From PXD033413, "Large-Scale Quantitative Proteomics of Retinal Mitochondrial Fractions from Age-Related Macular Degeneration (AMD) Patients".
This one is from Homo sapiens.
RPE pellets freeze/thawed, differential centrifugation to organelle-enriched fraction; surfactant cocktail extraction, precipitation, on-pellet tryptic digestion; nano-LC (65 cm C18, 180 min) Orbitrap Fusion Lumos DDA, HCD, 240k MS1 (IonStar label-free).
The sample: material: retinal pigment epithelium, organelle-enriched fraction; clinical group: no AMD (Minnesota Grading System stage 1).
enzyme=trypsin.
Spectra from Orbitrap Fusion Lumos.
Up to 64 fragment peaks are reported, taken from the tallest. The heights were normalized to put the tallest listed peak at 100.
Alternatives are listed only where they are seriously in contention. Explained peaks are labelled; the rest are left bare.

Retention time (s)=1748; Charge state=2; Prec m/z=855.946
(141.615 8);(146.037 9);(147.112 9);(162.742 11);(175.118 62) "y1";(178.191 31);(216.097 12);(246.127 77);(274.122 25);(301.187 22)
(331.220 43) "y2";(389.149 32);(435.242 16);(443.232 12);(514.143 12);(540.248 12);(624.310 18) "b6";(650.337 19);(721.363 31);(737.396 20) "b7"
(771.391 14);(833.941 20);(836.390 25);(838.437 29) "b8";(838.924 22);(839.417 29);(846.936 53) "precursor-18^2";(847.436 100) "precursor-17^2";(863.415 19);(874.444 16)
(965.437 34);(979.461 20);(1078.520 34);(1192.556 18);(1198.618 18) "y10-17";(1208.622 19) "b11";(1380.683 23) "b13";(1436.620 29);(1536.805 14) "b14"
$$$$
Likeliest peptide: AVSTHQITQLEGDRR (fairly high, 90%)
Formula: C70H119N25O25
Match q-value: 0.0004
Further peaks fit a co-eluting peptide: C[Carbamidomethyl]LDENLEDASQC[Carbamidomethyl]KK/2 at m/z 855.38, with y1 147.112, b2 274.122, b3 389.149, y3 435.242, y6 721.363, y7 836.390, y8 965.437, y9 1078.520, y10 1192.556